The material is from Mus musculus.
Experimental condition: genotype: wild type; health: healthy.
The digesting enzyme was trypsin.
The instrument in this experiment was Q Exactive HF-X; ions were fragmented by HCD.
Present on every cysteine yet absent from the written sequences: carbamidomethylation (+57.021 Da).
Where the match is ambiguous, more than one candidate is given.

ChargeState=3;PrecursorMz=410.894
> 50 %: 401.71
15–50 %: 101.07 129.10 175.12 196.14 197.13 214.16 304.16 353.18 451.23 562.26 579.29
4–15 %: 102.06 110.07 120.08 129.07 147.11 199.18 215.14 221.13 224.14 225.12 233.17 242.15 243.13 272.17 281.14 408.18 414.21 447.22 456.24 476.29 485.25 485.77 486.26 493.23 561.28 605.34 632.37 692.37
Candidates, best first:
- LEENIDTIKR - probable, 90%
Elemental formula: C52H91N15O19
Organism: Mus musculus
Precursor neutral mass: 1229.660 Da
Order not shown by the fragments: L1-E2, E3-I5, D6-K9
Peak identities:
102.06 Imm-E
175.12 y1
215.14 a2
225.12 b2-18
243.13 b2
485.77 y8-18(2+)
486.26 y8-17(2+)
632.37 y5